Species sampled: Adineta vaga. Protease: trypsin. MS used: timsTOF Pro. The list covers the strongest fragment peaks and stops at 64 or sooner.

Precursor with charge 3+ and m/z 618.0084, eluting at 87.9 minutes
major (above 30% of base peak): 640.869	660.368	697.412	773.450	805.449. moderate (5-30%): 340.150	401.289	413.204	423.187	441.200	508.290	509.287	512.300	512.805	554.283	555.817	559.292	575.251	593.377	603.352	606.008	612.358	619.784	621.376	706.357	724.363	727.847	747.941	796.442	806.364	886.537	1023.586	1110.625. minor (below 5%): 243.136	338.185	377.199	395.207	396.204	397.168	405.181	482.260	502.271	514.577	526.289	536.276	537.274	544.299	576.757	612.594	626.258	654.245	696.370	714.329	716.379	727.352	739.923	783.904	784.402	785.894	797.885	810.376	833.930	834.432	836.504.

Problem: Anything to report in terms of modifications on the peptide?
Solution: No, there is none to report.

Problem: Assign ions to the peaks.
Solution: 243.14 is b2, 338.19 is LSH internal, 340.15 is b3-H2O, 395.21 is GLSH internal, 401.29 is y3, 441.20 is b4-H2O, 512.30 is y9++, 554.28 is b5-H2O, 555.82 is y10++, 603.35 is y5, 612.36 is y11++, 640.87 is y12++, 660.37 is y6, 697.41 is y13++, 747.94 is y14++, 773.45 is y7, 796.44 is y15-H2O++, 805.45 is y15++, 886.54 is y8, 1023.59 is y9, 1110.63 is y10

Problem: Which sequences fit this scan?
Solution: ELDTLGLSHLIGSDLLR (very strong)

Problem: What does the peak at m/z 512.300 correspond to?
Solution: m/z 512.300, ion y9++, the last 9 residues (HLIGSDLLR), charge 2+.

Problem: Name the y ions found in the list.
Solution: y3, y5, y6, y7, y8, y9, y10, y11, y12, y13, y14 and y15.

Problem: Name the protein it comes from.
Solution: Nucleolar protein 10 (EDS130_LOCUS13058, A0A814ECX5, Adineta ricciae), residues 379 to 395 (other genes whose proteins hold it: 4).

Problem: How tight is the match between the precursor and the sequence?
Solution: Theoretical m/z 618.0107; mass error -3.7 ppm.